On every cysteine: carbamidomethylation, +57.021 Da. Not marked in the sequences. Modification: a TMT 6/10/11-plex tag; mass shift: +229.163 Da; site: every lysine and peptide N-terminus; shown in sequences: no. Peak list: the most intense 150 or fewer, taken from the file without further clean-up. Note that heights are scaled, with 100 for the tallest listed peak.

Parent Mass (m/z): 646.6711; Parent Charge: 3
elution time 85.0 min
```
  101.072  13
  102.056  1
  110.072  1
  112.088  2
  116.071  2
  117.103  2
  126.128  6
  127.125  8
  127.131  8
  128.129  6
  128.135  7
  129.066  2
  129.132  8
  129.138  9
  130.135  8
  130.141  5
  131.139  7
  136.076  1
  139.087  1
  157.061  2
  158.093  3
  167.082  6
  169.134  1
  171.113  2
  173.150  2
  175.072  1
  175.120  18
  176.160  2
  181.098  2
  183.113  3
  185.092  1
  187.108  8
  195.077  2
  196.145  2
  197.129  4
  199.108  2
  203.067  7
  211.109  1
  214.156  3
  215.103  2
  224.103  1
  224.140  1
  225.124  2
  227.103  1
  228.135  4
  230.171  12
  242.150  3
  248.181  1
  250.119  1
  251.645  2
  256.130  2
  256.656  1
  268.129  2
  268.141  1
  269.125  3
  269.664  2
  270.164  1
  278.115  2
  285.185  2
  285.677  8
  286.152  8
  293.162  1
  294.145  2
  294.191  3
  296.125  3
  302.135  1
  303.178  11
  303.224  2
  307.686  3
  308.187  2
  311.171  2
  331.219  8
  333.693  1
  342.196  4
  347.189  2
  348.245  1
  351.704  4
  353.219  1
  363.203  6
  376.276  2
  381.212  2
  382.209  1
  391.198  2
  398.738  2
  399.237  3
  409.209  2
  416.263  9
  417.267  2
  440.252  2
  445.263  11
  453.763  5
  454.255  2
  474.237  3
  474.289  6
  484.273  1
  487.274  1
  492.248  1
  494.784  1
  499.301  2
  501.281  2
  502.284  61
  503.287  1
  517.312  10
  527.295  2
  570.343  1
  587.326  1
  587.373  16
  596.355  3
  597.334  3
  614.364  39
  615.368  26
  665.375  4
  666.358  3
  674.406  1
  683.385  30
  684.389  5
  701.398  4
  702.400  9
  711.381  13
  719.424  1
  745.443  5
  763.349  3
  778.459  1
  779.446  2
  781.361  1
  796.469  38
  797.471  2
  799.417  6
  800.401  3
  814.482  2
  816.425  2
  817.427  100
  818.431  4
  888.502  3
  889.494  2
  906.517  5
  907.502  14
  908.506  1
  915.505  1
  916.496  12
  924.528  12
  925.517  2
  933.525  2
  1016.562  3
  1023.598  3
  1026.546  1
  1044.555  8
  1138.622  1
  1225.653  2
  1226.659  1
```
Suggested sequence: TNGISDVQIS[+79.9663]PTLQR
Estimated probability: 99%
Alternative assignments: none found
Modifications: phosphorylation on S10 | Elemental formula: C76[13C]4H138N22[15N]O30P | Theoretical neutral mass: 1936.9822 Da | Explained intensity: 75% | Backbone bonds with an ion: 13 of 14 | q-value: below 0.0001 | Precursor neutral mass: 1936.991 Da
Peak identities:
ion	m/z
Q immonium	101.072
R-17 immonium	112.088
reporter ion	126.128
reporter ion	127.125
reporter ion	127.131
reporter ion	128.129
reporter ion	128.135
reporter ion	129.132
reporter ion	129.138
reporter ion	130.135
reporter ion	130.141
reporter ion	131.139
y_1-17	158.093
int. GI	171.113
int. SD-28	175.072
y_1	175.120
int. PT-18	181.098
int. DV-28	187.108
int. PT	199.108
int. SD	203.067
int. QI-28	214.156
int. DV	215.103
int. VQ	228.135
tag ion	230.171
int. QI	242.150
y_2-17	286.152
int. SDV	302.135
y_2	303.178
a_1	303.224
y_5(2+)	307.686
y_5(2+) iso1	308.187
b_1	331.219
y_6-98(2+)	342.196
y_7-98(2+)	398.738
y_3-17	399.237
y_3	416.263
y_3 iso1	417.267
int. PTLQ	440.252
b_2	445.263
a_3	474.289
b_3-18	484.273
y_4-18	499.301
b_3	502.284
b_3 iso1	503.287
y_4	517.312
y_5-18	596.355
y_5-17	597.334
y_5	614.364
y_5 iso1	615.368
a_5	674.406
y_6-98	683.385
y_6-98 iso1	684.389
b_5	702.400
y_6-18	763.349
y_6	781.361
y_7-98	796.469
y_7-98 iso1	797.471
b_6-18	799.417
b_6-17	800.401
b_6	817.427
b_6 iso1	818.431
a_7	888.502
b_7	916.496
y_8-98	924.528
a_8	1016.562
y_9-98	1023.598
b_8-18	1026.546
b_8	1044.555
y_10-98	1138.622
y_11-98	1225.653
y_11-98 iso1	1226.659

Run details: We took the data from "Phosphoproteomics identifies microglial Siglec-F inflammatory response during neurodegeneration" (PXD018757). The analysed material came from Mus musculus. Experimental condition: method: TMT labelled, phosphopeptide enrichment, LC-MS/MS. Cleaved with trypsin. Precursor fragmentation: HCD.